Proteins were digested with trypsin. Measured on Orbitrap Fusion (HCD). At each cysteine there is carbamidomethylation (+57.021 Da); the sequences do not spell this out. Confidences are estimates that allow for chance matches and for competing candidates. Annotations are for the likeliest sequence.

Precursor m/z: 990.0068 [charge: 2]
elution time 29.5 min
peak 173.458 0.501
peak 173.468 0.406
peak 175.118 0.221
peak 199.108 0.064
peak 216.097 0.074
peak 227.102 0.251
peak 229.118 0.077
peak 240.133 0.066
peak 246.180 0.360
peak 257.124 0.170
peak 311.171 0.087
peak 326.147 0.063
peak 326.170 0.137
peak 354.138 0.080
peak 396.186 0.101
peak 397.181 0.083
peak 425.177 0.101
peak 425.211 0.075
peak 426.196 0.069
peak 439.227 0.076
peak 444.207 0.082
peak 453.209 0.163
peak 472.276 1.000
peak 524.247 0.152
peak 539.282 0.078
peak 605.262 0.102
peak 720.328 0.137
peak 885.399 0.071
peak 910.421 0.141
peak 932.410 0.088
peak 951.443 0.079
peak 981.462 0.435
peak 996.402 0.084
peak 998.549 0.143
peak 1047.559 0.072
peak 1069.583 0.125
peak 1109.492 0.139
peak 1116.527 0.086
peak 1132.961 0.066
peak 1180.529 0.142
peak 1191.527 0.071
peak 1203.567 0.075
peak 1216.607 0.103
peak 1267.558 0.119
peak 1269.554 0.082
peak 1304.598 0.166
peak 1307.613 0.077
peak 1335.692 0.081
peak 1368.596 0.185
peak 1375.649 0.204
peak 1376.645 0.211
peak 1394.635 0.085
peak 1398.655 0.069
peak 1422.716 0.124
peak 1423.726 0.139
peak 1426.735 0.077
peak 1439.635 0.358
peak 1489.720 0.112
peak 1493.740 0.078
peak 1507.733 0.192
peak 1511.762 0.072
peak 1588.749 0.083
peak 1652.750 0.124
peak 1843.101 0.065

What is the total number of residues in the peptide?
Residues: 18.

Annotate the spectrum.
246.18 [y2]; 472.28 [y4]; 998.55 [y9]; 1069.58 [y10]; 1335.69 [y12]; 1422.72 [y13]; 229.12 [b2]; 444.21 [b4]; 910.42 [b8]; 981.46 [b9]; 1307.61 [b12]; 1394.64 [b13]; 1507.73 [b14]; 426.20 [b4-H2O]; 539.28 [b5-H2O]; 1376.65 [b13-H2O]; 1489.72 [b14-H2O]; 326.17 [internal PEV]; 354.14 [internal SHE]; 425.18 [internal SHEA]; 439.23 [internal TISH]; 1423.73 [y13 isotope]

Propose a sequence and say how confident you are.
VENTISHEAPTQSIPEVK
Probability correct: 99%
Not ruled out: none
Another precursor seems to contribute: AANAGGVATSALEM(+15.99)SQNSER, 2+, precursor 990.46. Ions: 175.12 [y1]; 257.12 [b3]; 720.33 [y6]; 996.40 [y8]; 1109.49 [y9]; 1180.53 [y10]; 1267.56 [y11]; 1368.60 [y12]; 1439.64 [y13]; 1652.75 [y16]